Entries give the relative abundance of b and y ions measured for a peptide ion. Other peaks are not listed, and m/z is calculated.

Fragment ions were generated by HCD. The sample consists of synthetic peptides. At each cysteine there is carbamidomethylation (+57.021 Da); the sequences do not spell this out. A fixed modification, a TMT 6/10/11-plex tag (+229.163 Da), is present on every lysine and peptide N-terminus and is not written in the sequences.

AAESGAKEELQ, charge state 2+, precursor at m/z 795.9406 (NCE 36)
147.076	60	y(1)
260.160	30	y(2)
301.207	340	b(1)
372.244	230	b(2)
501.287	340	b(3)
502.285	60	y(7)^2
537.321	150	b(7)^2
588.319	170	b(4)
601.843	300	b(8)^2
645.341	130	b(5)
666.364	999	b(9)^2
716.378	200	b(6)
722.906	400	b(10)^2
875.504	130	y(5)
946.541	70	y(6)
1003.562	140	y(7)
1090.594	210	y(8)
1202.678	30	b(8)
1219.637	90	y(9)
1290.674	230	y(10)
1331.721	20	b(9)

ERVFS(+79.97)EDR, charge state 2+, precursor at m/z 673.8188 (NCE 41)
175.119	999	y(1)
290.146	430	y(2)
359.213	100	b(1)
381.229	30	b(4)^2
419.188	40	y(3)
515.314	80	b(2)
614.382	30	b(3)
761.451	40	b(4)
1057.492	90	b(6)

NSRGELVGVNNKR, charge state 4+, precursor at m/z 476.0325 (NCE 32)
175.119	333	y(1)
458.780	999	y(6)^2
508.314	666	y(7)^2
521.796	666	b(8)^2
564.856	666	y(8)^2
571.330	333	b(9)^2
576.337	666	b(12)^3
657.888	666	y(10)^2

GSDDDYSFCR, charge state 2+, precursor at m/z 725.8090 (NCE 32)
175.119	300	y(1)
287.192	80	b(1)
335.150	60	y(2)
374.224	40	b(2)
482.218	40	y(3)
489.251	330	b(3)
569.250	70	y(4)
604.278	410	b(4)
719.305	999	b(5)
732.313	969	y(5)
847.340	420	y(6)
882.368	170	b(6)
962.367	290	y(7)
969.400	270	b(7)
1077.394	40	y(8)
1116.468	180	b(8)
1164.426	50	y(9)

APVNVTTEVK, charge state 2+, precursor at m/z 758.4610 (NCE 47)
301.207	999	b(1)
376.276	470	y(1)
398.260	200	b(2)
475.344	240	y(2)
497.328	130	b(3)
604.387	80	y(3)
611.371	240	b(4)
705.434	80	y(4)
710.440	50	b(5)
806.482	70	y(5)
811.488	20	b(6)
905.551	10	y(6)
1019.593	20	y(7)
1215.715	10	y(9)

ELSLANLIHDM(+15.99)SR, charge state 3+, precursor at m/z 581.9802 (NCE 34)
175.119	91	y(1)
262.151	45	y(2)
331.140	620	y(5)^2
359.213	61	b(1)
387.682	212	y(6)^2
409.186	151	y(3)
444.224	91	y(7)^2
472.297	106	b(2)
501.245	61	y(8)^2
524.213	333	y(4)
536.764	30	y(9)^2
559.329	409	b(3)
593.306	15	y(10)^2
610.864	61	b(9)^2
661.272	999	y(5)
668.377	76	b(10)^2
672.413	636	b(4)
693.364	30	y(12)^2
743.450	605	b(5)
774.356	333	y(6)
857.493	999	b(6)
887.440	61	y(7)
970.577	363	b(7)
1001.483	45	y(8)
1083.661	136	b(8)

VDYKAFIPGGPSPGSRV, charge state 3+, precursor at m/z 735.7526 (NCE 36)
329.239	70	b(1)
350.193	10	y(7)^2
444.266	240	b(2)
455.741	120	y(10)^2
482.797	100	b(4)^2
512.283	10	y(11)^2
515.294	80	y(5)
518.316	220	b(5)^2
591.850	999	b(6)^2
602.326	10	y(6)
607.329	20	b(3)
648.392	789	b(7)^2
696.918	10	b(8)^2
699.378	60	y(7)
725.429	50	b(9)^2
753.940	80	b(10)^2
756.400	60	y(8)
799.964	20	y(14)^2
813.421	110	y(9)
845.982	60	b(12)^2
881.496	170	y(15)^2
910.474	769	y(10)
939.010	70	y(16)^2
964.587	10	b(4)
966.535	10	b(15)^2
1023.558	70	y(11)
1035.624	20	b(5)
1170.627	40	y(12)
1182.692	60	b(6)
1241.664	40	y(13)
1295.776	50	b(7)

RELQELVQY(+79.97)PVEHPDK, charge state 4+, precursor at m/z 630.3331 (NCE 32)
258.161	30	b(2)^2
294.681	270	y(3)^2
363.211	320	y(4)^2
376.276	210	y(1)
378.732	40	b(4)^2
427.732	110	y(5)^2
443.253	160	b(5)^2
491.303	100	y(2)
499.795	170	b(6)^2
507.583	20	y(10)^3
525.793	70	y(7)^2
549.329	160	b(7)^2
588.355	999	y(3)
613.359	280	b(8)^2
628.398	10	b(3)
644.326	390	b(13)^3
647.308	50	y(8)^2
711.337	50	y(9)^2
715.019	30	b(15)^3
725.414	50	y(4)
734.874	380	b(9)^2
756.457	20	b(4)
760.871	110	y(10)^2
783.400	40	b(10)^2
817.413	30	y(11)^2
832.934	230	b(11)^2
854.457	20	y(5)
885.499	30	b(5)
897.455	320	b(12)^2
965.985	20	b(13)^2
998.583	30	b(6)
1097.652	30	b(7)
1468.740	20	b(9)

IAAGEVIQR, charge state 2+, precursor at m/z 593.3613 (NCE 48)
175.119	999	y(1)
258.169	20	y(4)^2
303.178	190	y(2)
343.254	589	b(1)
414.291	410	b(2)
416.262	100	y(3)
485.328	240	b(3)
515.330	170	y(4)
542.350	400	b(4)
671.393	849	b(5)
701.394	30	y(6)
770.461	120	b(6)
772.431	50	y(7)
843.468	100	y(8)
883.545	10	b(7)

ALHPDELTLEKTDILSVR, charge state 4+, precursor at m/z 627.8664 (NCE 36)
175.119	272	y(1)
276.179	182	b(3)^2
301.207	182	b(1)
382.219	545	b(5)^2
414.291	726	b(2)
446.740	363	b(6)^2
503.282	182	b(7)^2
551.350	999	b(3)
553.806	45	b(8)^2
569.334	45	b(11)^3
580.864	227	y(8)^2
587.388	318	y(5)
641.359	45	b(13)^3
645.385	409	y(9)^2
653.372	136	y(15)^3
674.869	45	b(10)^2
701.927	409	y(10)^2
752.451	908	y(11)^2
763.430	45	b(5)
803.462	136	y(7)
808.993	454	y(12)^2
873.514	409	y(13)^2
931.028	454	y(14)^2
979.554	227	y(15)^2